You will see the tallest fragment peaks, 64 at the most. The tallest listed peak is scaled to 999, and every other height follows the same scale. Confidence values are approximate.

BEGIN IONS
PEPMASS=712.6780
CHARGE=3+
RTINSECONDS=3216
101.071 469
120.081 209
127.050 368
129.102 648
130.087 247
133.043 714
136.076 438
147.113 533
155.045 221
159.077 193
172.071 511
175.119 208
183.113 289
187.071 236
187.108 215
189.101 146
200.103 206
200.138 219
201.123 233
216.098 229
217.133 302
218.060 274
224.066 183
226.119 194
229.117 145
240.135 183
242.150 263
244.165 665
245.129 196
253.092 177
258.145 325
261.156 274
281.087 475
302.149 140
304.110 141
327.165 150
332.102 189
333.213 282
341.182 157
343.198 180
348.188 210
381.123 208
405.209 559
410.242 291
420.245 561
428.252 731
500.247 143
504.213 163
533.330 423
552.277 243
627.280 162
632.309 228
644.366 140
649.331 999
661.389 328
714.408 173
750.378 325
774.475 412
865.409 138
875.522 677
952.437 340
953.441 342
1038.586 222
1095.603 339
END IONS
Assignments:
147.113 → y1+ +K
261.156 → y2+ +N
348.188 → y3+ +S
405.209 → y4+ +G
552.277 → y5+ +F
649.331 → y6+ +P
750.378 → y7+ +T
865.409 → y8+ +D
952.437 → y9+ +S
258.145 → b3+ +SGL
129.102 → y1-H2O+
130.087 → y1-NH3+
632.309 → y6-NH3+
127.050 → b2-H2O+
240.135 → b3-H2O+
327.165 → b4-H2O+
302.149 → int PFG
101.071 → imm. Q
120.081 → imm. F
953.441 → y9+ iso1
What it could be:
  SGLSQGNIDAQLSDTPFGSNK (0.99)
PTMs: none; Calculated monoisotopic mass: 2135.0131 Da; Precursor mass error: -0.4 ppm; Share of listed intensity explained: 35%; Bonds covered: 10 of 20; Protein match: Apolipophorins (apolpp, Q9V496); Location: 1555-1575; Organism: Drosophila melanogaster; Order not fixed by the main ion series: S1-L3, S4-L12

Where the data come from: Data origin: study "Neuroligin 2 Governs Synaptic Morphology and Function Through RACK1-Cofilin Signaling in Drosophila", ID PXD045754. This sample is of Drosophila melanogaster origin. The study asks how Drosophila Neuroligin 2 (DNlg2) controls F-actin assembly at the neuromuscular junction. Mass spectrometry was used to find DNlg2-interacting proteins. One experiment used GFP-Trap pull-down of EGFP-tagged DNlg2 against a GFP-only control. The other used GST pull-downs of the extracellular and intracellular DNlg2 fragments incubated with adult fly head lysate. Conditions of this sample: extract: affinity pull-down. The digesting enzyme was trypsin. The mass spectrometer used was Q Exactive, with HCD as the fragmentation method.